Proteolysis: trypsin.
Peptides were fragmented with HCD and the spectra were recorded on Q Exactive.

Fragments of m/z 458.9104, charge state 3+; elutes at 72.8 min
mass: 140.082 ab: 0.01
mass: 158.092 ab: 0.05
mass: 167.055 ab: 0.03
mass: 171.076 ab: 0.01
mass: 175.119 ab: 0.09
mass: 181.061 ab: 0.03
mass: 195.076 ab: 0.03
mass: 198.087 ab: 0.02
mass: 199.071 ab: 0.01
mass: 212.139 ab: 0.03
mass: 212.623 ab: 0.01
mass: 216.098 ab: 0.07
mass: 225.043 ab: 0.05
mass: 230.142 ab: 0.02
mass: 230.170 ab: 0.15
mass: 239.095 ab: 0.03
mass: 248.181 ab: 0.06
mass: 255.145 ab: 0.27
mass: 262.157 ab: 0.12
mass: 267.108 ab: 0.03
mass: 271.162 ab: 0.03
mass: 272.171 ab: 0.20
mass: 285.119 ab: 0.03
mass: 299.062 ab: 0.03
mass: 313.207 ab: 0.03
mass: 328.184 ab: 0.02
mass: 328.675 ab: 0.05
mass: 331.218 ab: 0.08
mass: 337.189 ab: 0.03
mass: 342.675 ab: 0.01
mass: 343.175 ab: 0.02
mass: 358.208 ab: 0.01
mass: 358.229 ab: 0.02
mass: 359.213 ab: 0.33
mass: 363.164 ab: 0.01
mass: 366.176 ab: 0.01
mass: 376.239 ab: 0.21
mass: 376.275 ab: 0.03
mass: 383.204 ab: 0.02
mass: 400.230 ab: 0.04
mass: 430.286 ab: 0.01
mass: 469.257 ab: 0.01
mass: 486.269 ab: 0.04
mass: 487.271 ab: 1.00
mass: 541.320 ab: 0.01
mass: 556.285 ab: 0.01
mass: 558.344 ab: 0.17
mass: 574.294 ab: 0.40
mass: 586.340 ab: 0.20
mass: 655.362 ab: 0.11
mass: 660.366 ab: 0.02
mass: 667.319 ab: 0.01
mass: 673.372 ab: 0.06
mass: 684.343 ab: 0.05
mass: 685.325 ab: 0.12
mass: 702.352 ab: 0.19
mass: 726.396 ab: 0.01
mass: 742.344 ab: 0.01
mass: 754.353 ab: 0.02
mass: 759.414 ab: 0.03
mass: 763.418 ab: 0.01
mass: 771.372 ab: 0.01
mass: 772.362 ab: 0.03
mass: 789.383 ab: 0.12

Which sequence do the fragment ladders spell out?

A precursor at m/z 458.9104 with charge 3+ means a neutral mass of 1373.709 Da.

y series, C-terminal residue first, counted from water plus a proton (19.018):
y1 175.119: +156.101 = R
y2 272.171: +97.052 = P
y3 400.230: +128.059 = Q
y5 574.294: +174.064 = tentatively S + S
y6 702.352: +128.058 = Q
y7 789.383: +87.031 = S
How far from the last y ion to MH+? 585.33 = unidentified residues

Reading from the N-terminal end, the b series starts at a proton (1.007):
b1 359.213: +358.206 = E with the terminal +229.16
b2 487.271: +128.058 = Q
b3 586.340: +99.069 = V
b4 673.372: +87.032 = S

Together the steps give [+229.1629]-EQVSQ[gap 174.064]QPR, with each open stretch written as its mass.

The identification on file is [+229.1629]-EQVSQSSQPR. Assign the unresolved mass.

Gap 174.064 -> SS (174.064)
The peptide's calculated mass is 1373.710 Da.

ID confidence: confident
Peak assignments:
175.119: y1
272.171: y2
400.230: y3
574.294: y5
702.352: y6
789.383: y7
359.213: b1
487.271: b2
586.340: b3
673.372: b4
158.092: y1-NH3
255.145: y2-NH3
383.204: y3-NH3
556.285: y5-H2O
684.343: y6-H2O
685.325: y6-NH3
342.675: y6-H2O(2+)
771.372: y7-H2O
772.362: y7-NH3
469.257: b2-H2O
655.362: b4-H2O
331.218: a1
558.344: a3
198.087: internal SQ-H2O
216.098: internal SQ
230.170: whole tag